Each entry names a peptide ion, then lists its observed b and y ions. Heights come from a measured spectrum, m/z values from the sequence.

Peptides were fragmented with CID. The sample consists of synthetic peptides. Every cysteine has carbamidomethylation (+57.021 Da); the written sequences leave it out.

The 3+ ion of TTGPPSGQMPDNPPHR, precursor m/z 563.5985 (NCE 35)
175.119	21	y1
203.103	48	b2
205.119	2	y3(2+)
253.645	18	y4(2+)
260.124	6	b3
310.667	28	y5(2+)
312.178	3	y2
357.177	6	b4
368.180	1	y6(2+)
409.231	15	y3
416.707	87	y7(2+)
454.230	4	b5
482.227	19	y8(2+)
506.283	40	y4
541.262	27	b6
546.256	40	y9(2+)
574.767	20	y10(2+)
598.283	4	b7
618.283	20	y11(2+)
620.326	15	y5
666.809	119	y12(2+)
715.336	185	y13(2+)
726.342	22	b8
735.353	34	y6
743.846	999	y14(2+)
757.838	8	b15(2+)
794.370	15	y15(2+)
832.406	49	y7
857.382	16	b9
954.435	1	b10
963.447	5	y8
1069.462	4	b11
1148.527	1	y10
1183.505	3	b12
1235.559	1	y11
1332.611	1	y12

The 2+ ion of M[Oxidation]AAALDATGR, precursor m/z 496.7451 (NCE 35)
175.119	15	y1
219.080	455	b2
232.140	54	y2
260.130	2	y5(2+)
290.117	338	b3
316.672	8	y6(2+)
333.188	116	y3
352.190	6	y7(2+)
361.154	310	b4
387.709	13	y8(2+)
404.225	193	y4
423.227	14	y9(2+)
474.238	308	b5
519.252	559	y5
589.265	108	b6
632.336	677	y6
660.302	40	b7
703.373	999	y7
761.350	44	b8
774.410	543	y8
818.371	8	b9
845.448	56	y9

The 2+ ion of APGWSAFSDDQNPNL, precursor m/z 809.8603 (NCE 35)
226.119	2	b3
246.145	18	y2
343.198	376	y3
412.198	64	b4
457.241	180	y4
499.230	61	b5
570.267	136	b6
585.299	129	y5
700.326	162	y6
717.336	558	b7
815.353	8	y7
902.385	428	y8
919.394	78	b9
1034.421	104	b10
1049.453	107	y9
1120.491	65	y10
1162.480	259	b11
1207.523	73	y11
1276.523	999	b12
1373.576	40	b13
1393.602	6	y12
1487.619	5	b14

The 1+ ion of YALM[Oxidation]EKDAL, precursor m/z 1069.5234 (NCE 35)
318.166	2	y3
348.192	16	b3
446.261	96	y4
495.227	80	b4
575.304	101	y5
624.270	129	b5
722.339	114	y6
752.365	176	b6
835.423	162	y7
867.392	484	b7
906.460	15	y8
938.429	999	b8

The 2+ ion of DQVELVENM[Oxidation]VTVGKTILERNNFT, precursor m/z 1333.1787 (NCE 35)
472.204	33	b4
585.288	45	b5
651.321	111	y5
684.356	39	b6
696.386	6	y12(2+)
746.910	28	y13(2+)
779.893	5	b14(2+)
780.363	75	y6
796.444	19	y14(2+)
813.399	33	b7
830.417	9	b15(2+)
869.961	15	y15(2+)
893.448	114	y7
927.442	36	b8
991.504	61	y17(2+)
1006.532	76	y8
1041.038	35	y18(2+)
1074.477	63	b9
1086.073	34	b19(2+)
1097.580	46	y19(2+)
1107.579	155	y9
1143.094	35	b20(2+)
1162.102	70	y20(2+)
1173.546	95	b10
1200.115	96	b21(2+)
1211.636	77	y21(2+)
1235.674	87	y10
1273.650	84	b22(2+)
1274.593	64	b11
1275.665	274	y22(2+)
1292.696	999	y11

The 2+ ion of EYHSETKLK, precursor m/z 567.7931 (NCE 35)
245.173	6	y4(2+)
259.106	6	b4(2+)
260.197	152	y2
293.113	18	b2
309.695	3	y5(2+)
323.627	10	b5(2+)
353.211	4	y6(2+)
374.151	7	b6(2+)
388.292	36	y3
421.740	999	y7(2+)
430.172	256	b3
438.198	34	b7(2+)
489.340	205	y4
494.740	177	b8(2+)
503.272	392	y8(2+)
517.204	73	b4
618.382	162	y5
646.247	88	b5
705.414	750	y6
747.294	46	b6
842.473	210	y7
875.389	104	b7
988.473	253	b8
1005.536	37	y8

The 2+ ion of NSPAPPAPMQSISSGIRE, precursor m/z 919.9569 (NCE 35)
299.135	5	b3
304.162	11	y2
370.172	16	b4
417.246	2	y3
467.225	8	b5
474.267	12	y4
561.299	15	y5
564.278	1	b6
635.315	38	b7
648.331	46	y6
686.848	4	y13(2+)
732.367	1	b8
735.375	999	y14(2+)
761.415	9	y7
770.893	4	y15(2+)
819.419	468	y16(2+)
846.430	29	b17(2+)
848.447	18	y8
862.935	51	y17(2+)
863.408	51	b9
976.506	6	y9
991.467	10	b10
1078.499	4	b11
1107.546	1	y10
1191.583	22	b12
1204.599	154	y11
1275.636	7	y12
1278.615	9	b13
1365.647	5	b14
1372.689	32	y13
1422.668	1	b15
1469.742	160	y14
1535.752	19	b16
1540.779	8	y15
1637.832	4	y16
1691.853	1	b17

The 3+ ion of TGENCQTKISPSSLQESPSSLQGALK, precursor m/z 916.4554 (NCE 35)
260.197	6	y2
288.119	11	b3
315.203	2	y6(2+)
331.234	18	y3
388.255	61	y4
402.162	32	b4
402.235	32	y8(2+)
450.761	32	y9(2+)
460.201	19	b8(2+)
494.277	34	y10(2+)
516.314	59	y5
560.259	45	b10(2+)
562.193	18	b5
608.785	39	b11(2+)
622.828	44	y12(2+)
629.398	61	y6
652.301	127	b12(2+)
679.370	52	y13(2+)
690.251	53	b6
695.817	68	b13(2+)
716.430	72	y7
752.359	157	b14(2+)
766.402	38	y15(2+)
791.299	73	b7
803.462	118	y8
814.928	628	y16(2+)
816.388	347	b15(2+)
858.444	333	y17(2+)
880.910	834	b16(2+)
900.515	999	y9
919.394	21	b8
924.426	27	b17(2+)
972.952	36	b18(2+)
979.034	84	y19(2+)
987.547	664	y10
1016.468	81	b19(2+)
1029.557	82	y20(2+)
1032.478	219	b9
1093.587	44	y21(2+)
1116.526	481	b21(2+)
1116.589	481	y11
1119.510	360	b10
1173.602	49	y22(2+)
1180.555	176	b22(2+)
1209.066	130	b23(2+)
1216.563	16	b11
1230.624	153	y23(2+)
1244.585	427	b24(2+)
1244.648	427	y12
1301.127	63	b25(2+)
1303.595	55	b12
1323.656	14	y25(2+)
1357.732	40	y13
1390.627	42	b13
1444.764	33	y14
1503.711	73	b14
1531.796	22	y15
1628.849	22	y16
1631.769	15	b15
1715.881	5	y17
1760.812	11	b16
1847.844	6	b17